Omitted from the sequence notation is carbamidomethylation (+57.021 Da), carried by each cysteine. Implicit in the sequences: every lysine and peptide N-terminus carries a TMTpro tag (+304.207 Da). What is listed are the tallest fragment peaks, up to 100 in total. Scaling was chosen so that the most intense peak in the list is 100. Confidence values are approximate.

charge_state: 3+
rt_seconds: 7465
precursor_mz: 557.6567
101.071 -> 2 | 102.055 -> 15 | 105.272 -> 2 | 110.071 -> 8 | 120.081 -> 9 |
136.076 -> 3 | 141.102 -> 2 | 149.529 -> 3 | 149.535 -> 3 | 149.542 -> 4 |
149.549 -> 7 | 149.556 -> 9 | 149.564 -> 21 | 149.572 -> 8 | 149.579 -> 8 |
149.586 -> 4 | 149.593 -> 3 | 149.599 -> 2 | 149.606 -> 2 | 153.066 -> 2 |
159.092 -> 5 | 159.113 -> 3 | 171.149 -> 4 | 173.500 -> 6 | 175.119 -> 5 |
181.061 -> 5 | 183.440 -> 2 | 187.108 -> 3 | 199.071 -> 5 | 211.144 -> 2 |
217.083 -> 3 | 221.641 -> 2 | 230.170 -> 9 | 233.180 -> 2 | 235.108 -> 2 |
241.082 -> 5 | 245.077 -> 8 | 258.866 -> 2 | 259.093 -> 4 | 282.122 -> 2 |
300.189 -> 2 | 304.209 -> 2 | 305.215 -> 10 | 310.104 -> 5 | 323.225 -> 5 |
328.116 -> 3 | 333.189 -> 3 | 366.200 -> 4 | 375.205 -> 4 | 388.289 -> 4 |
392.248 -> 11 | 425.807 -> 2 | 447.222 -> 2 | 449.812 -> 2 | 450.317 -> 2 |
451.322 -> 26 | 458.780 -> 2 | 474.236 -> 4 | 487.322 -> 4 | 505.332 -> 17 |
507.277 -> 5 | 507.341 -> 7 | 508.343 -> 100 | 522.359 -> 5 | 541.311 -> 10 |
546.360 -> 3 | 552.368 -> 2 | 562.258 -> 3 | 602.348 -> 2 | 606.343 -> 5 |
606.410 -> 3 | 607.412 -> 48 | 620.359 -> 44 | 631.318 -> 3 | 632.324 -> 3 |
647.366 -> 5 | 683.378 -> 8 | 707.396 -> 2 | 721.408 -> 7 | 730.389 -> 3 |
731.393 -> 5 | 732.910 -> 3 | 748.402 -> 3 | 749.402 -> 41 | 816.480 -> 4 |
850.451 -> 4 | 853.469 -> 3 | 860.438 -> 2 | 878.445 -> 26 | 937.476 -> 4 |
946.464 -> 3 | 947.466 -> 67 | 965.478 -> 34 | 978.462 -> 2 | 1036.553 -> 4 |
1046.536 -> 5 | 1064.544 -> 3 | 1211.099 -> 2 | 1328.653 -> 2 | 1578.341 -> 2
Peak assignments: 451.322 [y1 +K], 508.343 [y2 +G], 607.412 [y3 +V], 304.209 [y3^2], 392.248 [b1 +S], 505.332 [b2 +L], 620.359 [b3 +D], 749.402 [b4 +E], 878.445 [b5 +E], 965.478 [b6 +S], 1064.544 [b7 +V], 487.322 [b2-H2O], 602.348 [b3-H2O], 731.393 [b4-H2O], 860.438 [b5-H2O], 947.466 [b6-H2O], 1046.536 [b7-H2O], 721.408 [a4], 850.451 [a5], 1036.553 [a7], 159.113 [int SV-CO], 187.108 [int SV], 199.071 [int ES-H2O], 217.083 [int ES], 241.082 [int EE-H2O], 245.077 [int DE], 259.093 [int EE], 102.055 [imm. E], 305.215 [tag ion]
Assignment: SLDEESVVGK
ID confidence: confident
Formula: C60[13C]14H125N13[15N]4O25
Calculated monoisotopic mass: 1669.9384 Da
Precursor error: +5.9 ppm
Explained intensity: 64%
Bonds covered: 9 of 9
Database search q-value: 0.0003
Taxon: Mus musculus
Order not shown by the fragments: none

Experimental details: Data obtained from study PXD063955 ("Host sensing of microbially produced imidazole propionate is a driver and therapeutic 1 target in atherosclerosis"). The sample originates from Mus musculus. Proteins were proteolysed with trypsin. The mass spectrometer used was Orbitrap Fusion, with HCD as the fragmentation method.